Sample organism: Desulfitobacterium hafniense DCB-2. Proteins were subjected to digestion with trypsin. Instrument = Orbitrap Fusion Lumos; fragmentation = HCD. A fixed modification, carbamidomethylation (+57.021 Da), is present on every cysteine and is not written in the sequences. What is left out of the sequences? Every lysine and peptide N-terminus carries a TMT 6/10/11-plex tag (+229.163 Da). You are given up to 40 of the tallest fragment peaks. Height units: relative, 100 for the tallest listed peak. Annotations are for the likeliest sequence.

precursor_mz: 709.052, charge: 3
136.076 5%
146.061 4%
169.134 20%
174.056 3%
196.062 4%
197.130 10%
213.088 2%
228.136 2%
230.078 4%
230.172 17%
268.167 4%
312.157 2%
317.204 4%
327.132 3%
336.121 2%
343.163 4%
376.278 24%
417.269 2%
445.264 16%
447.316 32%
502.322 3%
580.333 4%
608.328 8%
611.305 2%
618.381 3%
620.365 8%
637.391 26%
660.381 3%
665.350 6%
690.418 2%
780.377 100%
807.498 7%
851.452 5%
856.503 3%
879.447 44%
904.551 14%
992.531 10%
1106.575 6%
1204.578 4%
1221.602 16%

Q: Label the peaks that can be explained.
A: {"136.076": "imm. Y", "169.134": "int. PV-CO", "197.130": "int. PV", "213.088": "int. DP", "228.136": "int. IN", "230.078": "int. ND", "230.172": "tag ion", "268.167": "int. PVA", "312.157": "int. DPV", "317.204": "b1", "327.132": "int. NDP", "336.121": "int. YGD", "343.163": "int. IND", "376.278": "y1", "417.269": "a2", "445.264": "b2", "447.316": "y2", "580.333": "a3", "608.328": "b3", "620.365": "y3-NH3", "637.391": "y3", "665.350": "b4", "690.418": "y4-H2O", "780.377": "b5", "807.498": "y5", "851.452": "a6", "879.447": "b6", "904.551": "y6", "992.531": "b7", "1106.575": "b8", "1204.578": "b9-NH3", "1221.602": "b9"}

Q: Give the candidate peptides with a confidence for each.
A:
- SQYGDVINDPVAW[Trp->Kynurenin]AK - 0.90